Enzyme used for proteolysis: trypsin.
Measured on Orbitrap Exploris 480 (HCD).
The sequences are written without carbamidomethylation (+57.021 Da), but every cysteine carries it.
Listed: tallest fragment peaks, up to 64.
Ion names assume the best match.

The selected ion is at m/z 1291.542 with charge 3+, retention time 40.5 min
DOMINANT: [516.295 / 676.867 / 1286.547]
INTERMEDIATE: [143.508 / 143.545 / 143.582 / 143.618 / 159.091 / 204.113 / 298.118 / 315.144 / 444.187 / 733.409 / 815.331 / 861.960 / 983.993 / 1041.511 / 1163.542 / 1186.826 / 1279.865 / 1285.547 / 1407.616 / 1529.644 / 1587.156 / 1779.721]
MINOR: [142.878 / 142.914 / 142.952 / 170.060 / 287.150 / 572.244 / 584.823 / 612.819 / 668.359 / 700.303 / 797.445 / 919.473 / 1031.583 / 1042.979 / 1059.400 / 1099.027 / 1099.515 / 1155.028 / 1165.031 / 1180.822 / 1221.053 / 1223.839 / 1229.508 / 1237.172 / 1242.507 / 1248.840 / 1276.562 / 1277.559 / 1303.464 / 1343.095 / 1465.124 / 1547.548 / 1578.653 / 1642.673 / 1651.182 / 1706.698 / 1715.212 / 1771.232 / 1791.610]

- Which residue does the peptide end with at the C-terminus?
  It is lysine (K).

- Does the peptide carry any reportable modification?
  No, there is none to report.

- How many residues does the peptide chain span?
  32 amino acid residues.

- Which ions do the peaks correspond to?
  159.091: imm(W); 287.150: a2+; 298.118: b2-NH3+; 315.144: b2+; 444.187: b3+; 516.295: y9++; 572.244: b4+; 584.823: y10++; 668.359: y12-NH3++; 676.867: y12++; 700.303: b5+; 733.409: y13++; 797.445: y14++; 815.331: b6+; 861.960: y15++; 919.473: y16++; 983.993: y17++; 1031.583: y9+; 1041.511: y18++; 1059.400: b8+; 1099.027: y19++; 1155.028: y20-NH3++; 1163.542: y20++; 1186.826: y30+++; 1221.053: y21++; 1229.508: y31+++; 1276.562: y22-H2O++; 1285.547: precursor-H2O+++; 1303.464: b10+; 1343.095: y23++; 1407.616: y24++; 1465.124: y25++; 1529.644: y26++; 1547.548: b12+; 1578.653: y27-NH3++; 1587.156: y27++; 1642.673: y28-NH3++; 1651.182: y28++; 1706.698: y29-NH3++; 1715.212: y29++; 1771.232: y30-NH3++; 1791.610: b14+

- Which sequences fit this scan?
  #1 WQEQQDEDEDEDEDDEDEQIPSHPPRRPSHGK (0.99)